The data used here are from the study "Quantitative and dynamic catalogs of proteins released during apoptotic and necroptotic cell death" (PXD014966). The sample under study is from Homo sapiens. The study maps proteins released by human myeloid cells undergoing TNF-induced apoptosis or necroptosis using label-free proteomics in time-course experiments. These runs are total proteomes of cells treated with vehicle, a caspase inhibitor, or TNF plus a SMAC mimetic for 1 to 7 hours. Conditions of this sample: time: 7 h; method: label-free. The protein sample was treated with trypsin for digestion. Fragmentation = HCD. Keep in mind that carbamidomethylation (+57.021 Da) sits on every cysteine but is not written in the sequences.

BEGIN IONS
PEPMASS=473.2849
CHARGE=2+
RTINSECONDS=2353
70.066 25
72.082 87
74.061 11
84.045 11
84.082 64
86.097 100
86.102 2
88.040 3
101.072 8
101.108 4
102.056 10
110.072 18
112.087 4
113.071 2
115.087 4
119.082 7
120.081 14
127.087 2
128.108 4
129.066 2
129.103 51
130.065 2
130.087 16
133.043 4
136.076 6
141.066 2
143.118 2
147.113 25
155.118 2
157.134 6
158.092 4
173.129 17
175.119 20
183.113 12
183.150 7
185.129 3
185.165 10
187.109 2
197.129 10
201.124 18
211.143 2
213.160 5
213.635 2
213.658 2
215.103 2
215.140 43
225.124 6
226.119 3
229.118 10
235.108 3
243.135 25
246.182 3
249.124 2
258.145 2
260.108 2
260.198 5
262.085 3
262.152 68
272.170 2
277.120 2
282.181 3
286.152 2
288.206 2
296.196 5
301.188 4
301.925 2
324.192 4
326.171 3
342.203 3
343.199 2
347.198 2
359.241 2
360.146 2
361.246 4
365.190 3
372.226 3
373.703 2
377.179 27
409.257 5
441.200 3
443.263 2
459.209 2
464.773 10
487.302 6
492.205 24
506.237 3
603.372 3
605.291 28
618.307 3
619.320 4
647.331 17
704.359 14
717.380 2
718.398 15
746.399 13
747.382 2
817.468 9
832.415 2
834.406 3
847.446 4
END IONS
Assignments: 72.082 Imm-V | 74.061 Imm-T | 84.045 Imm-E-H2O | 84.082 Imm-K-NH3 | 86.097 Imm-L/I | 88.040 Imm-D | 101.108 a1 | 102.056 Imm-E | 129.103 y1-H2O | 130.087 y1-NH3 | 147.113 y1 | 211.143 b2-NH3 | 260.198 y2 | 326.171 b3-NH3 | 343.199 b3 | 361.246 y3 | 459.209 int DLET | 464.773 precursor-NH3(2+) | 603.372 y5 | 718.398 y6 | 817.468 y7
Matches:
#1 KVDLETLK | 99%
PTMs: none; Molecular formula: C42H76N10O14; Calculated monoisotopic mass: 944.5542 Da; Precursor mass error: +1.1 ppm; Explained intensity: 42%; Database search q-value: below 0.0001; From protein: Remodeling and spacing factor 1 (RSF1, Q96T23); Observed mass: 944.555 Da; Order not fixed by the main ion series: L4-E5